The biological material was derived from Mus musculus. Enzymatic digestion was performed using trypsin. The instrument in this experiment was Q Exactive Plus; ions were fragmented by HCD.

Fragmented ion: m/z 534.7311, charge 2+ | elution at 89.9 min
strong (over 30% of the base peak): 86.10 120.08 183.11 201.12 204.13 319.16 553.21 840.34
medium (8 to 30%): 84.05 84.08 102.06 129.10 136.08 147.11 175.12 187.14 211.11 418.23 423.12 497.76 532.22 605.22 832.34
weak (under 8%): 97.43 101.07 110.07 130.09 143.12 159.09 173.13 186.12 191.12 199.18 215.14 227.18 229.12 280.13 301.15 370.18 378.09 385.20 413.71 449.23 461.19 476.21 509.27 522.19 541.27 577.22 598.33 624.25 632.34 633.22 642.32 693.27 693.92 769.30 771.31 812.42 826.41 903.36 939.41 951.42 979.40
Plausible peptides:
1) EVGGYDEDGK (70%)
Measured neutral mass: 1067.448 Da
Annotation: 147.11: y1 | 204.13: y2 | 319.16: y3 | 840.34: y8 | 939.41: y9 | 229.12: b2 | 129.10: y1-H2O | 130.09: y1-NH3 | 186.12: y2-H2O | 301.15: y3-H2O | 211.11: b2-H2O | 102.06: a1 | 201.12: a2 | 84.05: immonium E-H2O | 84.08: immonium K-NH3 | 136.08: immonium Y